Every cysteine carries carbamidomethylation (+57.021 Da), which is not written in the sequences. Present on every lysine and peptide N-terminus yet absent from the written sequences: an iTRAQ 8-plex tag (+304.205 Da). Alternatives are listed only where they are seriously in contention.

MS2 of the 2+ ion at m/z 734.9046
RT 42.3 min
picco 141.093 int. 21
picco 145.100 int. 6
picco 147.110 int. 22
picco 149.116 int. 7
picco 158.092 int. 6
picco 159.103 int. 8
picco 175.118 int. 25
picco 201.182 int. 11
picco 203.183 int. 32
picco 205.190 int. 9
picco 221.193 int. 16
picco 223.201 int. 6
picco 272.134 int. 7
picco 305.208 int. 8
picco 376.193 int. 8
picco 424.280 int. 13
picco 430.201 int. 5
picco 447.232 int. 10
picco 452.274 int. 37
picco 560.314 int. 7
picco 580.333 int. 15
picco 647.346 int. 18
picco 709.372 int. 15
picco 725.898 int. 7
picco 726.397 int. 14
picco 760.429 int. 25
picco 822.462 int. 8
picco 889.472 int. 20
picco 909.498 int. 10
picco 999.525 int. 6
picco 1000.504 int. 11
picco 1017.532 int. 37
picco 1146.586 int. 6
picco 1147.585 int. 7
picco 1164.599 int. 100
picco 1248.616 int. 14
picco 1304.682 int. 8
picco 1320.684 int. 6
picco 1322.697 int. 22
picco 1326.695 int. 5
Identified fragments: 1017.53 = y9; 452.27 = b1; 175.12 = y1; 760.43 = y7; 889.47 = y8; 647.35 = y6; 580.33 = b2; 726.40 = p-NH3^2; 424.28 = a1; 1000.50 = y9-NH3; 447.23 = y4; 909.50 = b5; 376.19 = y3; 822.46 = b4; 560.31 = y5; 725.90 = p-H2O^2; 272.13 = y2-NH3; 999.53 = y9-H2O; 158.09 = y1-NH3; 430.20 = y4-NH3
Best candidate: FQELSLASNR
Estimated probability: 99%
Mods: only the fixed ones | Elemental formula: C57[13C]7H105N18[15N]O20 | Calculated mass: 1467.7988 Da | Mass error: -2.9 ppm | Cleavages seen: 8 of 9 | Source protein: Putative leucine-rich glioma-inactivated protein 1-like (C7M84_006289, A0A3R7MFS1) | Protein's organism: Penaeus vannamei | Observed mass: 1467.795 Da | Order not shown by the fragments: S8-N9

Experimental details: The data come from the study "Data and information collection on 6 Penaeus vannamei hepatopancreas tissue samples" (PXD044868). The origin of the sample is Penaeus vannamei. Experimental condition: material: hepatopancreas; treatment: white spot syndrome virus infection; time: 12 h post infection. Proteins were subjected to digestion with trypsin. MS used: Q Exactive HF.